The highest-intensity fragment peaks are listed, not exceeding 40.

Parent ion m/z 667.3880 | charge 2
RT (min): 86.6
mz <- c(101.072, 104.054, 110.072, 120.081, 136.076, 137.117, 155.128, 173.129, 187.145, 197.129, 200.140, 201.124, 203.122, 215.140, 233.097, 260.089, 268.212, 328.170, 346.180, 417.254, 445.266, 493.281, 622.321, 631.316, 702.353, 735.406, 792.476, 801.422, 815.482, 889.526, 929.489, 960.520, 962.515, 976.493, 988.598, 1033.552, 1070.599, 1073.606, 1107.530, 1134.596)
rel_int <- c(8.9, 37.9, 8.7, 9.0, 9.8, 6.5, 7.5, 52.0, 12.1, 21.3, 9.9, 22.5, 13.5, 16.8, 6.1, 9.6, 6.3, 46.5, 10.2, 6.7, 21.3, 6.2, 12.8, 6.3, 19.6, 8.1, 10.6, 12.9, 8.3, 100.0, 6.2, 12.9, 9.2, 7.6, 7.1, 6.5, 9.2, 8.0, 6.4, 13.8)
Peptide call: LTMVPPNIAELK[Label:13C(6)15N(2)] (99%)
Modifications: a heavy SILAC label on K12
Calculated monoisotopic mass: 1332.7567 Da
Precursor error: +3.6 ppm
Intensity explained: 54%
Bond coverage: 6 of 11
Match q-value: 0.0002
Protein match: Ras suppressor protein 1 (RSU1, Q15404)
Species: Homo sapiens
Residues whose order the peaks leave open: L1-T2, P6-E10
Peaks accounted for: immonium M at 104.054, y1-18 at 137.117, y1 at 155.128, a2 at 187.145, b2-18 at 197.129, b2 at 215.140, internal TM at 233.097, y2 at 268.212, b3-18 at 328.170, b3 at 346.180, y8(2+) at 445.266, internal PPNIA at 493.281, internal PPNIAE at 622.321, y7 at 792.476, y8 at 889.526, y9 at 988.598

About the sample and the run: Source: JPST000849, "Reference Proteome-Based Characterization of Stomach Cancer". The sample was prepared from Homo sapiens. The sample was digested using trypsin. Data were collected with HCD fragmentation on Q Exactive.